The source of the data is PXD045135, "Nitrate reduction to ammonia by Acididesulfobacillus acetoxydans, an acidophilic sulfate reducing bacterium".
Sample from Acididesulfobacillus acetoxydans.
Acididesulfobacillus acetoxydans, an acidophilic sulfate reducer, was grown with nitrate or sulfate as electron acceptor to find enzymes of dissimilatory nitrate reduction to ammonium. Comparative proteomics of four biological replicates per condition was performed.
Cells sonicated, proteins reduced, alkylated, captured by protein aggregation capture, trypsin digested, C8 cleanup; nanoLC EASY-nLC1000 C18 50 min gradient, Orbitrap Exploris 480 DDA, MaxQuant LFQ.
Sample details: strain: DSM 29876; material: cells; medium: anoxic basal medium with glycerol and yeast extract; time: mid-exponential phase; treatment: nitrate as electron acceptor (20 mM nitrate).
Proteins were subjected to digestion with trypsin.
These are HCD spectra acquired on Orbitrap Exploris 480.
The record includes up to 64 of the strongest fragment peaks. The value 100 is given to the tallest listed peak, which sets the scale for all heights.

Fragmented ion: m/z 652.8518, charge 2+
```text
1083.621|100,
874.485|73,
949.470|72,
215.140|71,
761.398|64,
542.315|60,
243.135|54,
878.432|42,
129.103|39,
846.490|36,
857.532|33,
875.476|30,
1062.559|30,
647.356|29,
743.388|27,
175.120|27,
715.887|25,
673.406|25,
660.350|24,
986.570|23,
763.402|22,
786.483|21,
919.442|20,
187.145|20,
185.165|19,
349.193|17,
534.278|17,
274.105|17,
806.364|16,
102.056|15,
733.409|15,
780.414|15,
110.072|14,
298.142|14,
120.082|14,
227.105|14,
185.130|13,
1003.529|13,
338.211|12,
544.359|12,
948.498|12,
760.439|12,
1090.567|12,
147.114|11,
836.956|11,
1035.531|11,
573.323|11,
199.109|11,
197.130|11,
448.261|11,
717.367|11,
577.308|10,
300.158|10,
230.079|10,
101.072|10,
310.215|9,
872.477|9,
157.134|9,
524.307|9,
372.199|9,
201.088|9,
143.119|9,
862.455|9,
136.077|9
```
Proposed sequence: ELIADSVEVMAK (probable, 90%)
PTMs: none; Formula: C56H97N13O20S; Calculated mass: 1303.6694 Da; Precursor error: +15.1 ppm; Matched intensity: 30%; Measured neutral mass: 1303.689 Da; Residues whose order the peaks leave open: E1-L2, S6-V7, M10-A11
Assignments: a1+ = 102.056, y1-H2O+ = 129.103, y1+ = 147.114, a2+ = 215.140, b2+ = 243.135, internal-ADS = 274.105, internal-IAD = 300.158, b3-H2O+ = 338.211, y3+ = 349.193, y4+ = 448.261, y5+ = 577.308, y7+ = 763.402, y8+ = 878.432, y9+ = 949.470, y10+ = 1062.559
Probable second peptide in the scan: RFVAGETLPEALEQIKR (3+, m/z 653.04): y1+ = 175.120, y4+ = 544.359, b6+ = 660.350, y5+ = 673.406, b7+ = 761.398, y6+ = 786.483, b8+ = 874.485, y8+ = 986.570, y9+ = 1083.621